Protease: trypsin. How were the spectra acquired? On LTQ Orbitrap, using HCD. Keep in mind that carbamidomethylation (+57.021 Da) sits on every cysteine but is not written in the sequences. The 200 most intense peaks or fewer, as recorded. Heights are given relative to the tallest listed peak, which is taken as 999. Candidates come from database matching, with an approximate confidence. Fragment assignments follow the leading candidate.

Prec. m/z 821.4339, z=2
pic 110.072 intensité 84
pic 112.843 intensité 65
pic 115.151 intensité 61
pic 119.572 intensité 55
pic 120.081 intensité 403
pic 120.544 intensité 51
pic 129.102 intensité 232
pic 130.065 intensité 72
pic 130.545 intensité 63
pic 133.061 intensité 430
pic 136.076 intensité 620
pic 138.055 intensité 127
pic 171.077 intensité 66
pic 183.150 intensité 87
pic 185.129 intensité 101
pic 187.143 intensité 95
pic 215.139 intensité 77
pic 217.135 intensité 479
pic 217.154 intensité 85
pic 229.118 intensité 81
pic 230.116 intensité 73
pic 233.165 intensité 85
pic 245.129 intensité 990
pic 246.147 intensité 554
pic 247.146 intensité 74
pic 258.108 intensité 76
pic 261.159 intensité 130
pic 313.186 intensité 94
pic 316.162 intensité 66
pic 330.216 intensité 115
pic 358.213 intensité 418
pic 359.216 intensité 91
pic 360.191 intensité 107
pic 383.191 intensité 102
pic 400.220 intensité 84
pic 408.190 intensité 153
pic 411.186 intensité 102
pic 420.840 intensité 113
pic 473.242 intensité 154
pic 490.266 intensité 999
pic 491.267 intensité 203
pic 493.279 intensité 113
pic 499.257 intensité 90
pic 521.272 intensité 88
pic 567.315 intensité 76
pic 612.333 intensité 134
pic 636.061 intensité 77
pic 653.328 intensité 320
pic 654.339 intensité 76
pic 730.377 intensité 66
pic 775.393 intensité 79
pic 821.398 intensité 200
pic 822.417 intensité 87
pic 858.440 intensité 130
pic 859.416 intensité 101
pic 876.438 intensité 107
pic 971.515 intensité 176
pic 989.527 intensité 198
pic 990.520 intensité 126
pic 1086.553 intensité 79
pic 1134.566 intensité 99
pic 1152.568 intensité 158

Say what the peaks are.
ion	m/z
y1	133.06
y2	246.15
y4	490.27
y5	653.33
b2	185.13
b3	313.19
b5	499.26
b6	612.33
b7	775.39
b8	876.44
b9	989.53
y2-NH3	229.12
y4-NH3	473.24
b8-H2O	858.44
b8-NH3	859.42
b9-H2O	971.52
b10-H2O	1134.57
internal TL-CO	187.14
internal TL	215.14
internal PF-CO	217.14
internal FI-CO	233.17
internal PF	245.13
internal QE	258.11
internal FI	261.16
internal PFI	358.21
internal YPF	408.19
internal LYPF	521.27
F immonium	120.08
Y immonium	136.08
internal PFI iso1	359.22
y4 iso1	491.27

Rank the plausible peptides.
- LAQEGIYTLYPFIN (high, 99%)